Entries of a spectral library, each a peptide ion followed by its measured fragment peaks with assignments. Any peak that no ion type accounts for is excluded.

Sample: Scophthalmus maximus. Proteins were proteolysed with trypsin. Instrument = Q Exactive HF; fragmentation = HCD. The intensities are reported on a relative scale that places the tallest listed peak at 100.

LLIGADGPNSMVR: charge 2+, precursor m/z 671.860
143.119 / 6 "internal IG-CO"; 171.112 / 14 "internal IG"; 175.119 / 15 "y1"
199.181 / 49 "a2"; 227.176 / 58 "b2"; 242.151 / 8 "internal IGA"
274.188 / 6 "y2"; 284.197 / 10 "internal LIG"; 355.233 / 5 "internal LIGA"
357.178 / 10 "internal IGAD"; 493.228 / 4 "y10-H2O^2+"; 549.772 / 4 "y11-H2O^2+"
558.777 / 17 "y11^2+"; 615.318 / 4 "y12^2+"; 703.356 / 17 "y6"
760.377 / 56 "y7"; 875.408 / 36 "y8"; 946.438 / 20 "y9"
985.461 / 6 "y10-H2O"; 1003.463 / 100 "y10"; 1116.547 / 46 "y11"
Confidence: secure, 99%

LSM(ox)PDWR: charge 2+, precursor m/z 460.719
158.093 / 32 "y1-NH3"; 173.129 / 18 "a2"; 175.119 / 80 "y1"
201.123 / 14 "b2"; 287.143 / 8 "y4^2+"; 328.661 / 19 "y5-CH4SO^2+"
330.148 / 14 "b3-H2O"; 360.661 / 13 "y5^2+"; 361.199 / 80 "y2"
404.178 / 6 "y6^2+"; 476.227 / 6 "y3"; 573.274 / 100 "y4"
656.320 / 10 "y5-CH4SO"; 720.314 / 20 "y5"; 743.352 / 17 "y6-CH4SO"
789.341 / 6 "y6-H2O"; 807.341 / 26 "y6"
Confidence: secure, 99%

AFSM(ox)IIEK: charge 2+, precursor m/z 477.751
120.081 / 100 "immonium F"; 129.102 / 11 "y1-H2O"; 130.086 / 7 "y1-NH3"
147.113 / 16 "y1"; 191.118 / 88 "a2"; 219.112 / 15 "b2"
235.075 / 9 "internal SM(ox)"; 243.133 / 2 "internal IE"; 258.144 / 7 "y2-H2O"
276.156 / 9 "y2"; 348.159 / 12 "internal SM(ox)I"; 368.696 / 2 "y6^2+"
389.240 / 10 "y3"; 442.234 / 8 "y7^2+"; 461.244 / 4 "internal SM(ox)II"
468.751 / 5 "parent-H2O^2+"; 502.325 / 9 "y4"; 649.361 / 7 "y5"
672.392 / 36 "y6-CH4SO"; 679.349 / 3 "b6"; 719.359 / 2 "y6-NH3"
736.390 / 80 "y6"; 819.458 / 4 "y7-CH4SO"; 883.457 / 8 "y7"
Confidence: secure, 99%

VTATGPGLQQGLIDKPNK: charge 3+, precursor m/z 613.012
129.102 / 38 "y1-H2O"; 130.087 / 15 "y1-NH3"; 145.097 / 19 "internal TA-CO"
147.113 / 29 "y1"; 173.093 / 20 "internal TA"; 173.129 / 95 "a2"
183.112 / 46 "b2-H2O"; 201.124 / 80 "b2"; 212.103 / 21 "internal PN"
254.151 / 37 "b3-H2O"; 358.211 / 44 "y3"; 486.303 / 36 "y4"
566.293 / 23 "b7-H2O"; 601.325 / 27 "y5"; 704.405 / 100 "y13^2+"
724.399 / 14 "y14-NH3^2+"; 732.910 / 100 "y14^2+"; 783.436 / 81 "y15^2+"
809.956 / 15 "y16-H2O^2+"; 810.453 / 21 "y16-NH3^2+"; 818.959 / 92 "y16^2+"
860.971 / 15 "y17-NH3^2+"; 869.464 / 36 "y17^2+"; 884.518 / 46 "y8"
1140.621 / 14 "y10"
Confidence: secure, 99%

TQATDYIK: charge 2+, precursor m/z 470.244
129.102 / 21 "y1-H2O"; 130.086 / 13 "y1-NH3"; 136.076 / 14 "immonium Y"
147.113 / 28 "y1"; 202.118 / 5 "a2"; 212.103 / 6 "b2-H2O"
213.086 / 3 "b2-NH3"; 230.114 / 44 "b2"; 260.197 / 11 "y2"
270.108 / 3 "internal ATD-H2O"; 288.119 / 8 "internal ATD"; 301.152 / 4 "b3"
380.146 / 5 "internal TDY"; 402.200 / 3 "b4"; 410.713 / 15 "y7-H2O^2+"
423.260 / 11 "y3"; 451.182 / 14 "internal ATDY"; 538.286 / 8 "y4"
639.335 / 22 "y5"; 662.283 / 3 "b6-H2O"; 692.356 / 4 "y6-H2O"
710.372 / 100 "y6"; 821.404 / 23 "y7-NH3"; 838.436 / 5 "y7"
Confidence: secure, 99%